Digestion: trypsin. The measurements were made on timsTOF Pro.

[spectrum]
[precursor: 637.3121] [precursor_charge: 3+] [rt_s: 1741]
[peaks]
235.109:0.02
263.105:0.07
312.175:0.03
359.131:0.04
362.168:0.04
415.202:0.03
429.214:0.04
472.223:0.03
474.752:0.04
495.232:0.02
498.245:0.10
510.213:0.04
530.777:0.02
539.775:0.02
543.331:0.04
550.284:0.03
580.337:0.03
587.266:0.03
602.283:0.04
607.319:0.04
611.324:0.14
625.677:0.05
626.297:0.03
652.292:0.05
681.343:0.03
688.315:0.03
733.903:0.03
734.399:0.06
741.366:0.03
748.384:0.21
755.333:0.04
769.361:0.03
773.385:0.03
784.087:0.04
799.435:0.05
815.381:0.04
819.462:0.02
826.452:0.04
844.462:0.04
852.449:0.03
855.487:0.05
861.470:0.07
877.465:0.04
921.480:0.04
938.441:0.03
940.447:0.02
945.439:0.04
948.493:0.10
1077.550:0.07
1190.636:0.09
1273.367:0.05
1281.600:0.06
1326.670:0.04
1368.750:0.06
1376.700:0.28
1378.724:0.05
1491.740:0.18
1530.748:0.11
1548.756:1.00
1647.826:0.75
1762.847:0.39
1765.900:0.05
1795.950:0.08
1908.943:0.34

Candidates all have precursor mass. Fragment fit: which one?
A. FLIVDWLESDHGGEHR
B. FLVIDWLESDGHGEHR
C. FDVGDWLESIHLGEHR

Option C. b and y ions matched in the spectrum: 3 for A, 3 for B and 16 for C.

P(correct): 0.99
Peak assignments:
1548.756  y13
1647.826  y14
1762.847  y15
1376.700  y11
748.384  y6
1491.740  y12
611.324  y5
1530.748  y13-18
498.245  y4
948.493  y8
1190.636  y10
1077.550  y9
263.105  b2
861.470  y7
1281.600  b11-18
429.214  int. WLE
474.752  y8^2
362.168  b3
815.381  b7-18
312.175  y2
235.109  a2